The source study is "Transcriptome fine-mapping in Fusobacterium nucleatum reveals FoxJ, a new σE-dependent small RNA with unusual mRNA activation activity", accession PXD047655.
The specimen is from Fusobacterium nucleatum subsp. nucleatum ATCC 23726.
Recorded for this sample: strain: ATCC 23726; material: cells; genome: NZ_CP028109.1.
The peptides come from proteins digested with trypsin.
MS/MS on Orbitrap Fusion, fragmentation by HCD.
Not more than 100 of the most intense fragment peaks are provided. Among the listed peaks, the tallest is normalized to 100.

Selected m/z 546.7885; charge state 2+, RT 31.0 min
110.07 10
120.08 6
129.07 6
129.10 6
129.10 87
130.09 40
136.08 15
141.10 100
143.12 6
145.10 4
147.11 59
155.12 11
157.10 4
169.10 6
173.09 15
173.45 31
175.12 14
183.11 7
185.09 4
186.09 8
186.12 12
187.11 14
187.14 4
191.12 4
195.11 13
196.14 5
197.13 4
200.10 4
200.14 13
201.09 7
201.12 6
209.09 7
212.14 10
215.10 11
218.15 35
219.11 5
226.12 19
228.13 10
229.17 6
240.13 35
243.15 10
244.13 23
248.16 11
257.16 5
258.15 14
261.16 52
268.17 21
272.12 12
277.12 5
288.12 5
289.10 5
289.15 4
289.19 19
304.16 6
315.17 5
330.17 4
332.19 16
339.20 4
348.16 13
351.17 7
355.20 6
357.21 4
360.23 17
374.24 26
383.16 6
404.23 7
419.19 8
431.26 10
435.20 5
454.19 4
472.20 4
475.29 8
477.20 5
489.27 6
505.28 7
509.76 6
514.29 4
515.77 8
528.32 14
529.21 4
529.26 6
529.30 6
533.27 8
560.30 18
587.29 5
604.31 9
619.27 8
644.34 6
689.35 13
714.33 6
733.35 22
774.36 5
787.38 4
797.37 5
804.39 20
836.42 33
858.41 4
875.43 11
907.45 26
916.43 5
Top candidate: (+57.02)-KAFEAEAAAK (75%); K(+57.02)AFEAEAAAK (10%)
Taxon: Fusobacterium nucleatum | Observed mass: 1091.562 Da
Peak assignments (top candidate):
m/z 120.08: F immonium
m/z 129.10: y1-H2O
m/z 130.09: y1-NH3
m/z 147.11: y1
m/z 186.12: b1
m/z 200.14: y2-H2O
m/z 201.12: y2-NH3
m/z 218.15: y2
m/z 229.17: a2
m/z 240.13: b2-NH3
m/z 257.16: b2
m/z 272.12: int. AEA
m/z 289.19: y3
m/z 348.16: int. AFE
m/z 360.23: y4
m/z 404.23: b3
m/z 419.19: int. AFEA
m/z 477.20: int. FEAE
m/z 489.27: y5
m/z 505.28: a4
m/z 533.27: b4
m/z 560.30: y6
m/z 587.29: b5-NH3
m/z 604.31: b5
m/z 689.35: y7
m/z 733.35: b6
m/z 804.39: b7
m/z 836.42: y8
m/z 858.41: b8-NH3
m/z 875.43: b8
m/z 907.45: y9